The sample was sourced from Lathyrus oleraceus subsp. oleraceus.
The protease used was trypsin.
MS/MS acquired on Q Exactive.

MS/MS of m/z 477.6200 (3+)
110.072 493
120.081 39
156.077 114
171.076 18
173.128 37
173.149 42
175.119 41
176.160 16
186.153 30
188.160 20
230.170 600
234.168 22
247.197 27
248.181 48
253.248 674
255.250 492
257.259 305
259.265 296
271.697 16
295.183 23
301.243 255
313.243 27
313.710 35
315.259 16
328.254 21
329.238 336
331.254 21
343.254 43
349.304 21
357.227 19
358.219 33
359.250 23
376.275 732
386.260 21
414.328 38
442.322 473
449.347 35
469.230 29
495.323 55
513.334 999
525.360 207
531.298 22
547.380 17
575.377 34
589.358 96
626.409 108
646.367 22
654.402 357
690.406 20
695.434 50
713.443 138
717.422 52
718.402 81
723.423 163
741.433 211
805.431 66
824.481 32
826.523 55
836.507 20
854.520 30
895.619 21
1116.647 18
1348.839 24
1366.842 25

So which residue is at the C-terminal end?
Lysine, symbol K.

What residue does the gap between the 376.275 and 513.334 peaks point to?
The peaks are 137.059 apart, matching histidine (H) with residue mass 137.059.

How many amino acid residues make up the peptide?
It contains 8 residues.

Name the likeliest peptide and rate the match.
[+229.1629]-VLM[+15.9949]ESIHK[+229.1629]
Confidence in the match: 99%

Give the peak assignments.
376.275 [y1]; 513.334 [y2]; 313.710 [y3++]; 713.443 [y4]; 357.227 [y4++]; 329.238 [b1]; 442.322 [b2]; 589.358 [b3]; 718.402 [b4]; 805.431 [b5]; 359.250 [y1-NH3]; 495.323 [y2-H2O]; 695.434 [y4-H2O]; 824.481 [y5-H2O]; 525.360 [b3-CH4SO]; 654.402 [b4-CH4SO]; 741.433 [b5-CH4SO]; 854.520 [b6-CH4SO]; 301.243 [a1]; 414.328 [a2]; 690.406 [a4]; 110.072 [Imm-H]; 230.170 [whole tag]